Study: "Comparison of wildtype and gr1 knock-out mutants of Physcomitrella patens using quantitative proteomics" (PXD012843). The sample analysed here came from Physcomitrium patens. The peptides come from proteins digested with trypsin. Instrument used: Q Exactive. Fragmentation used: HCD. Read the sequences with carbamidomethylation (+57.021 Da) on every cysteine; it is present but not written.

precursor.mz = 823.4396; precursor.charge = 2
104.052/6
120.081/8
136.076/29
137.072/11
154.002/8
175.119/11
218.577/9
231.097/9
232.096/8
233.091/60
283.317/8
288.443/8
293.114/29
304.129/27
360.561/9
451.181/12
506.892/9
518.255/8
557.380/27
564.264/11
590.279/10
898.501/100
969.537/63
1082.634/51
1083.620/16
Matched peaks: 175.119: y1 +R | 557.380: y5 | 898.501: y8 +PED | 969.537: y9 +A | 1082.634: y10 +L | 451.181: b4 | 564.264: b5 +I | 304.129: b3-H2O | 293.114: int YE | 136.076: Imm-Y
Possible identities:
1. GTYEILAPEDIGLVR (90%)
Modifications: none | Error: -4.6 ppm | Share of listed intensity explained: 66% | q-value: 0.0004 | Residues the ladder does not order: G1-E4, P8-D10, I11-V14